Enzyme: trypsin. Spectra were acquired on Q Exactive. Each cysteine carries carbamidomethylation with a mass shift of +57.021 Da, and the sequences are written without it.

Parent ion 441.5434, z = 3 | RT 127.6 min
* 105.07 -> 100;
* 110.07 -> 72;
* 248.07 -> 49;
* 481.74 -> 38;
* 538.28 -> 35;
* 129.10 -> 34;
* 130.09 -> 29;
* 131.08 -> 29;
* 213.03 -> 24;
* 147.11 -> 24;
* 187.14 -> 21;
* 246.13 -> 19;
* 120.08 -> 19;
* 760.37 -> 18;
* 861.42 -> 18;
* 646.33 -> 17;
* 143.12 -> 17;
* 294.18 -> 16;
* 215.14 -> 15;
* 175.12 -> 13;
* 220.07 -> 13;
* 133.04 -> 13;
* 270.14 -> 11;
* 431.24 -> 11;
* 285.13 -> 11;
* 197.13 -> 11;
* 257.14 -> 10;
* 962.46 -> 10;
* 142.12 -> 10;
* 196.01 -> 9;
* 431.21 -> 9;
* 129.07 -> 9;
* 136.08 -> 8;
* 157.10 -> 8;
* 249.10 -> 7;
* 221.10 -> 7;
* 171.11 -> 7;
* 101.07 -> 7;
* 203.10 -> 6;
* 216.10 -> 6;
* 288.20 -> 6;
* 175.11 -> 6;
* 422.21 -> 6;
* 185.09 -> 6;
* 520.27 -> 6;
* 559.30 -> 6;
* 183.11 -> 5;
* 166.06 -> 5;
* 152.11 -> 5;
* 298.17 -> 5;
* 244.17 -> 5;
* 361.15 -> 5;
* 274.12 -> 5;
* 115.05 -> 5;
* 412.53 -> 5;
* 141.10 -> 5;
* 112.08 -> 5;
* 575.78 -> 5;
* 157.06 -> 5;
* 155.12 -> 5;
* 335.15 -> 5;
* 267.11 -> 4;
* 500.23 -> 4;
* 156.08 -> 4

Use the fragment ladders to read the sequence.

The precursor is at m/z 441.5434, its charge is 3+, and its neutral mass is 1321.608 Da.

y ions: C-terminus first, starting mass water plus a proton (19.018):
y1 147.11: +128.09 = K
y2 294.18: +147.07 = F
y3 431.24: +137.06 = H
y4 559.30: +128.06 = Q
y5 646.33: +87.03 = S
y6 760.37: +114.04 = N
y7 861.42: +101.05 = T
y8 962.46: +101.04 = T
Final y -> MH+: 360.16 = residues left unassigned

Series: b; read from: N-terminus; start: a proton (1.007):
b2 248.07: +247.06 = a gap that could be C(+57.02) + S
b3 361.15: +113.08 = L/I

So far the sequence reads (247.06 Da)LTTNSQHFK, with masses in place of the unread parts. Mass does not tell L from I, so L stands for either.

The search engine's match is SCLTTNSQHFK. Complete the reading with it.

Gap 247.06 -> SC[+57.0215] (247.063)
The peptide's calculated mass is 1321.608 Da.

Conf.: secure
Annotation: 101.07 -> imm Q, 110.07 -> imm H, 120.08 -> imm F, 129.10 -> y1-H2O, 130.09 -> y1-NH3, 133.04 -> imm C(cam), 147.11 -> y1, 175.11 -> internal-TT-CO, 185.09 -> internal-TT-H2O, 187.14 -> internal-LT-CO, 197.13 -> internal-LT-H2O, 203.10 -> internal-TT, 215.14 -> internal-LT, 216.10 -> internal-TN, 220.07 -> a2, 246.13 -> internal-CL-CO, 248.07 -> b2, 257.14 -> internal-HF-CO, 274.12 -> internal-CL, 285.13 -> internal-HF, 294.18 -> y2, 361.15 -> b3, 412.53 -> y10+++, 422.21 -> y7-H2O++, 431.21 -> y7++, 431.24 -> y3, 481.74 -> y8++, 500.23 -> internal-SQHF, 538.28 -> y9++, 559.30 -> y4, 646.33 -> y5, 760.37 -> y6, 861.42 -> y7, 962.46 -> y8